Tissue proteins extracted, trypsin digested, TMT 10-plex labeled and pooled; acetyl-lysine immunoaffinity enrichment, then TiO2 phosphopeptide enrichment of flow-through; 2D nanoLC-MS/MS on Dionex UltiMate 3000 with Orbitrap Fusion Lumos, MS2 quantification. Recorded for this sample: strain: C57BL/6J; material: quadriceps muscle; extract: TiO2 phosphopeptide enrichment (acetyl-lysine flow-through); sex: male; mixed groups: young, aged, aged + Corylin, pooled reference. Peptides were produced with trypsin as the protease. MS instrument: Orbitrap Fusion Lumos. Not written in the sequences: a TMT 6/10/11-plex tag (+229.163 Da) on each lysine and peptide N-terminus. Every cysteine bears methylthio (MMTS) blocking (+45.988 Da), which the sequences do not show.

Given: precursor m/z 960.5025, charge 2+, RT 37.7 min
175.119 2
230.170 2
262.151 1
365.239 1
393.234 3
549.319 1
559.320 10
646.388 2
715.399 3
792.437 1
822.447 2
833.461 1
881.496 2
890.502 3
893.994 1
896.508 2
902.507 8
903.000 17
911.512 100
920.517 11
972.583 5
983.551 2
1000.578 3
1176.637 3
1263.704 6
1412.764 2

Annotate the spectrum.
y1 175.119 | y2 262.151 | y5 559.320 | b1 393.234 | b3 646.388 | b7 1000.578 | b8^2+ 549.319 | y8-H3PO4 822.447 | y12-H3PO4 1176.637 | y14-H3PO4^2+ 715.399 | b7-NH3 983.551 | b10-H3PO4 1263.704 | a1 365.239 | a7 972.583 | precursor-H3PO4^2+ 911.512 | cleaved tag 230.170

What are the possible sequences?
YPRPASVPPS[Phospho]PSLSR
Est. probability: 99%

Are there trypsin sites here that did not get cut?
No missed sites.

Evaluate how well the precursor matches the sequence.
Since the calculated m/z is 960.5007, the error works out to +1.8 ppm.

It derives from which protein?
Glycogen [starch] synthase, muscle (Gys1, Q9Z1E4), residues 636 to 650.

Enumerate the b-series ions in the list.
b1, b3, b7 and b8.